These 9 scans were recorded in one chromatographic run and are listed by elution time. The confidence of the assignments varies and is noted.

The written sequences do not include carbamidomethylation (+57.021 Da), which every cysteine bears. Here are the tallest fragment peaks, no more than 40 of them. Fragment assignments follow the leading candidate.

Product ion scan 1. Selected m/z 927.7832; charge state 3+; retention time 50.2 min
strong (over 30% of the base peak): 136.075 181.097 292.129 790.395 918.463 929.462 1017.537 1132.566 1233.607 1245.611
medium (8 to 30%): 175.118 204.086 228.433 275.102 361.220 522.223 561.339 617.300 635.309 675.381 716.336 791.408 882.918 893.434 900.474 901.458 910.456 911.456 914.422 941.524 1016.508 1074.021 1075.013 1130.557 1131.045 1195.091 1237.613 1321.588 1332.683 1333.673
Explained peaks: y1 +R (175.118), y3 +SV (361.220), y5 +SI (561.339), y6 +N (675.381), y7 +D (790.395), y8 +Q (918.463), y9 +V (1017.537), y10 +D (1132.566), y11 +T (1233.607), y11 2+ (617.300), y12 +V (1332.683), y18 2+ (1016.508), y19 2+ +D (1074.021), y20 2+ +I (1130.557), y21 2+ +E (1195.091), y22 2+ +T (1245.611), b2 +YQ (292.129), b4 +TE (522.223), b5 +I (635.309), b11 (1321.588), b15 2+ (882.918), b2-NH3 (275.102), b12-H2O 2+ (716.336), immonium Y (136.075)
Best match: YQTEIDKPSQMQVTDVQDNSISVR
Probability: 0.99

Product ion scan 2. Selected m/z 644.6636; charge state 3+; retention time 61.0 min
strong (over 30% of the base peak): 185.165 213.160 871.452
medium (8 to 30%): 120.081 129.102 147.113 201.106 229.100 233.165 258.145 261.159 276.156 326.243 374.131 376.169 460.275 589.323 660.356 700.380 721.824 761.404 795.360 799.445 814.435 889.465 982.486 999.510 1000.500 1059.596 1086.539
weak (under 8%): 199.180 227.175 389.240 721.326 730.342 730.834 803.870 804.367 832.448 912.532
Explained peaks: none
Best match: none found

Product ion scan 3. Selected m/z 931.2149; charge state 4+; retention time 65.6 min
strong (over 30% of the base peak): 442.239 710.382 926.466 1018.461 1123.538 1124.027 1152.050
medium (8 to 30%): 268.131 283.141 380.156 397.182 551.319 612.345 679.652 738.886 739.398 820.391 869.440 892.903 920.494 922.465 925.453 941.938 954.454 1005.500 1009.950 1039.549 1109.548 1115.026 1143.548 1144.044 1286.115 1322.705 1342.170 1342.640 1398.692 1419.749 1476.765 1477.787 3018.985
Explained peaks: y4 (442.239), y6 +GI (612.345), y8 +EQ (869.440), y9 +G (926.466), y10 +I (1039.549), y13 +P[Oxidation]GL (1322.705), y14 +P (1419.749), y14 2+ (710.382), y15 +G (1476.765), y15 2+ (738.886), b5 (397.182), b19 2+ (892.903), b22 2+ +PPG (1018.461), b24 2+ +PI (1123.538), b25 2+ +G (1152.050), b29 2+ (1342.170), b30 2+ +I (1398.692), b5-NH3 (380.156), b22-NH3 2+ (1009.950), b24-NH3 2+ (1115.026), b25-NH3 2+ (1143.548), int(GPP[Oxidation]) (268.131), int(PGQ) (283.141), int(PP[Oxidation]GLIG) (551.319), b25-NH3 2+ isotope (1144.044)
Best match: GGPGQPGFEGEQGTRGSQGPPGPIGPP[Oxidation]GLIGEQGIP[Oxidation]GPR
Probability: 0.35

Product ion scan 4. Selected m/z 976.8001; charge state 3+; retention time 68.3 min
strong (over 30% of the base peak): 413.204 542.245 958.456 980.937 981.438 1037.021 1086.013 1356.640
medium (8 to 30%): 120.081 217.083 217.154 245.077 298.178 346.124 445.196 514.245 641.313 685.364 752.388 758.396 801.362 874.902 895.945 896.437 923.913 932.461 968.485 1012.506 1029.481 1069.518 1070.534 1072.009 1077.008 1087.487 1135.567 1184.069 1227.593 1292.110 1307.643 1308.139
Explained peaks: y2 +VV (217.154), y7 (758.396), b18 2+ (923.913), b19 2+ +N (980.937), b20 2+ +P (1029.481), b21 2+ +I (1086.013), b23 2+ +PV (1184.069), b25 2+ +TD (1292.110), b26 2+ +E (1356.640), b7-H2O (752.388), b16-H2O 2+ (801.362), b21-H3PO4 2+ (1037.021), b21-H2O 2+ (1077.008), b26-H3PO4 2+ (1307.643), int(SE) (217.083), int(DE) (245.077), int(PVT) (298.178), int(TDE) (346.124), int(PVTD) (413.204), int(VTDE) (445.196), int(PVTDE) (542.245), int(PVTDEV) (641.313), b19 2+ isotope (981.438), b26-H3PO4 2+ isotope (1308.139)
Best match: KKPSEAEEEAAS[Phospho]AGGPQVNPIPVTDEVV
Probability: 0.40
Lower-ranked matches: KKPS[Phospho]EAEEEAASAGGPQVNPIPVTDEVV (0.35)

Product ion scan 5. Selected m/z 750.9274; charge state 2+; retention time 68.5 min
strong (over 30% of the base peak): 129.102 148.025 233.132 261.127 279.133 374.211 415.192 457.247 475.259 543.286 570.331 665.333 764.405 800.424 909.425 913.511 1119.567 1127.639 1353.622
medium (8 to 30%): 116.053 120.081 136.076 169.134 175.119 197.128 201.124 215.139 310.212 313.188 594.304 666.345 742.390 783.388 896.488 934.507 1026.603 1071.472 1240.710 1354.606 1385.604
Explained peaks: y4 (415.192), y5 +K (543.286), y8 +GTV (800.424), y9 +I (913.511), y10 +I (1026.603), y11 +T (1127.639), y12 +I (1240.710), b2 +M[Oxidation]L (261.127), b3 +I (374.211), b4 +T (475.259), y8-NH3 (783.388), y9-NH3 (896.488), b2-CH4SO (197.128), b3-CH4SO (310.212), b4-H2O (457.247), b5-H2O (570.331), a2 (233.132), int(TV) (201.124), int(IT) (215.139)
Best match: M[Oxidation]LITIIGTVKPNAN
Probability: 0.99

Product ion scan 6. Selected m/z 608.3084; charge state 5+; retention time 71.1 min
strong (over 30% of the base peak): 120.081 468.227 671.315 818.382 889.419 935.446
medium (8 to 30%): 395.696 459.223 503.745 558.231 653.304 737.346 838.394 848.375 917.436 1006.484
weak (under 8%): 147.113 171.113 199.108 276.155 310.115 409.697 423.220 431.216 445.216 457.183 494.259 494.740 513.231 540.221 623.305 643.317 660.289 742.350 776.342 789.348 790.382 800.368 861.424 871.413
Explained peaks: y1 +K (147.113), y2 +E (276.155), y3 +F (423.220), y4 +A (494.259), y5 +E (623.305), y6 +N (737.346), y7 +T (838.394), y8 +P (935.446), y8 2+ (468.227), y9 +A (1006.484), y9 2+ (503.745), y8-H2O (917.436), y8-H2O 2+ (459.223), y9-H2O 2+ (494.740), int(AV) (171.113), int(PT) (199.108), int(PTNEA) (513.231), immonium F (120.081)
Best match: AAVAASGLN[Deamidated]TVLEGDGQFTLLAPTNEAFEK via the M+2 peak
Probability: 0.65
Lower-ranked matches: AAVAASGLNTVLEGDGQ[Deamidated]FTLLAPTNEAFEK via the M+2 peak (0.15); AAVAASGLNTVLEGDGQFTLLAPTNEAFEK via the M+3 peak (0.05)

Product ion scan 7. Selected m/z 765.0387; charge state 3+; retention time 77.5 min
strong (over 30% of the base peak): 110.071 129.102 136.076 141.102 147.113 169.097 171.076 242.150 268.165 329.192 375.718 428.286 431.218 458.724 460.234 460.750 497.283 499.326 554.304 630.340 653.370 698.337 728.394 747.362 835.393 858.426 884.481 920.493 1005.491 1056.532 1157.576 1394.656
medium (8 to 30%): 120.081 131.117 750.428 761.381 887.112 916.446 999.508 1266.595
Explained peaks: y1 +K (147.113), y4 +PAL (428.286), y5 +A (499.326), y7 +ND (728.394), y9 +GV (884.481), y10 +D (999.508), y11 +G (1056.532), y12 +T (1157.576), b2 +LQ (242.150), b9 (1005.491), y1-H2O (129.102), b8-H2O (916.446), immonium F (120.081)
Best match: LQSFDEITAMTGDGVNDAPALK
Probability: 0.90

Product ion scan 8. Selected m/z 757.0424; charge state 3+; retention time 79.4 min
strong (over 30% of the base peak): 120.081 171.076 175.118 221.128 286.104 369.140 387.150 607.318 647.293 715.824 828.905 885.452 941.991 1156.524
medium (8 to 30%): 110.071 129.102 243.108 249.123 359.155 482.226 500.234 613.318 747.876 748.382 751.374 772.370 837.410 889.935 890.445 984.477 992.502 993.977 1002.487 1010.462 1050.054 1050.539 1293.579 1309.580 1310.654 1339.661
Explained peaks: y1 +R (175.118), y7 (837.410), y8 +F (984.477), y10 +GD (1156.524), y11 +H (1293.579), y11 2+ (647.293), y12 2+ +H (715.824), y13 2+ +L (772.370), y14 2+ +L (828.905), y15 2+ +L (885.452), y16 2+ +L (941.991), b2 +[Delta:H(2)C(2)]-SG (171.076), b3 +D (286.104), b4 +T (387.150), b5 +L (500.234), b6 +L (613.318), b4-H2O (369.140), b5-H2O (482.226), a4 (359.155), p-NH3 3+ (751.374), immonium H (110.071), immonium F (120.081)
Best match: [Delta:H(2)C(2)]-SGDTLLLLHHGDFSAEEVFR
Probability: 0.75

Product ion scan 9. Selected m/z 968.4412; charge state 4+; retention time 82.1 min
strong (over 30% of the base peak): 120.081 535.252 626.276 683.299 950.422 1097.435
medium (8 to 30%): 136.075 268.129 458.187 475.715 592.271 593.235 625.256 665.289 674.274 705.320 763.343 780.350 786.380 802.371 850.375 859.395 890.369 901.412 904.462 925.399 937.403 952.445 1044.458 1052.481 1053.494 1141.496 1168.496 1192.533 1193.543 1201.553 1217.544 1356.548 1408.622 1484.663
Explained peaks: y4 (593.235), y6 +GL (763.343), y7 +S (850.375), y8 +S (937.403), y9 +C (1097.435), y12 +STA (1356.548), b7 (901.412), b17 2+ (1052.481), b20 2+ +INA (1201.553), b20-H2O 2+ (1192.533), immonium Y (136.075)
Best match: TN[Deamidated]NWLDRPPTLMEQYNEINAISTACSSGLEECR
Probability: 0.50
Lower-ranked matches: TNN[Deamidated]WLDRPPTLMEQYNEINAISTACSSGLEECR (0.35)

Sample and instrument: organism=Rattus norvegicus. Experimental condition: material: decellularized polycaprolactone fiber reinforced biotube. Proteins were cut into peptides with trypsin. Peptides were fragmented with HCD and the spectra were recorded on Orbitrap Fusion.